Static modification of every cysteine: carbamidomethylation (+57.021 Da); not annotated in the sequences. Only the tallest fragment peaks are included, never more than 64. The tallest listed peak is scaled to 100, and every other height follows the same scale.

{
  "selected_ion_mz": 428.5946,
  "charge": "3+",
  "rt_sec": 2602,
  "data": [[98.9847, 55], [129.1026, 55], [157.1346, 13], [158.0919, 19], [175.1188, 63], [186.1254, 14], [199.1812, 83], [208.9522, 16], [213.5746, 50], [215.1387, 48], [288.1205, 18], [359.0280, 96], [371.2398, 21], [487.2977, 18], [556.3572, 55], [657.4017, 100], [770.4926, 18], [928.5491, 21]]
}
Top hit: ILESALTGKPVR
P(correct): 0.50
Other candidates: ILESAITGKPVR - 0.50
I/L variants: identical fragment masses.
Precursor neutral mass: 1282.762 Da
Fragment ions for the first candidate:
- 175.1188: y1+
- 371.2398: y3+
- 186.1254: y3++
- 556.3572: y5+
- 657.4017: y6+
- 770.4926: y7+
- 928.5491: y9+
- 158.0919: y1-NH3+
- 199.1812: a2+
- 215.1387: int(LT)
- 288.1205: int(ESA)

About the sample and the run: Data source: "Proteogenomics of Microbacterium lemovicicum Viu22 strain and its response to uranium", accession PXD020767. In terms of species, the sample is from Microbacterium sp. LEw-1055. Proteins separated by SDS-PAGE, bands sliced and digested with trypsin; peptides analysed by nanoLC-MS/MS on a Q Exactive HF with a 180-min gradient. Recorded for this sample: strain: Viu22. Digestion: trypsin. The experiment used Q Exactive HF as its mass spectrometer.